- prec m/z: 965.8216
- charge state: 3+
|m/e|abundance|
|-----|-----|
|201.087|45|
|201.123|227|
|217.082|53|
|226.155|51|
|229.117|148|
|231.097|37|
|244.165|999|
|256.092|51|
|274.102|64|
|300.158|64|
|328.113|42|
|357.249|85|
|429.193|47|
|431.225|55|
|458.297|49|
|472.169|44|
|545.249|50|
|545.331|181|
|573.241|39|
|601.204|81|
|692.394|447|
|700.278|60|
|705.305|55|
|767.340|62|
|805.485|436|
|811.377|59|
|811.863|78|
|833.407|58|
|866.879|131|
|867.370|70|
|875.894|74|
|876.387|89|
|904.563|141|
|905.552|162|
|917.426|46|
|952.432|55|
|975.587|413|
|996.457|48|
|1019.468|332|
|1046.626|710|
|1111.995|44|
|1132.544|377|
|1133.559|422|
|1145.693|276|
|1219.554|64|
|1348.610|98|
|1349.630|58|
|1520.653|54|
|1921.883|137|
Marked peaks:
ion	m/z
AE internal	201.087
a_2	201.123
SE internal	217.082
y_2-H2O	226.155
b_2	229.117
TE internal	231.097
y_2	244.165
SEG-H2O internal	256.092
SEG internal	274.102
b_3	300.158
y_3	357.249
b_4	429.193
y_4	458.297
y_5	545.331
y_6	692.394
b_6	705.305
y_7	805.485
b_15++	811.377
b_7	833.407
b_16-H2O++	866.879
b_16-NH3++	867.370
b_16++	875.894
y_8	904.563
b_18-NH3++	952.432
y_9	975.587
b_19++	996.457
b_9	1019.468
y_10	1046.626
b_10	1132.544
y_11	1145.693
b_12	1348.610
b_14	1520.653
Top hit: DLAEEFKDAISEGDTEVAAVLFSTIPK
Chance of being right: 0.99
Formula: C129H203N29O46; Share of listed intensity explained: 79%; Cleavages seen: 20 of 26; Source protein: VWFA domain-containing protein (NEMVEDRAFT_v1g105672, A7S5V0); Location: 27-53; Observed mass: 2894.443 Da; Order taken from the database: D1-L2, E5-F6, D8-A9, S11-E12, G13-D14, P26-K27

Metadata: Origin (species): Nematostella vectensis. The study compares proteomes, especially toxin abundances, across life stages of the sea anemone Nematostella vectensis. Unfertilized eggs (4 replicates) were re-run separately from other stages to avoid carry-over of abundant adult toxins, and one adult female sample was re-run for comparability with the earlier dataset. Digest: trypsin. The data come from Q Exactive. Processing: isotope clusters collapsed and converted to charge 1; other peaks left as measured.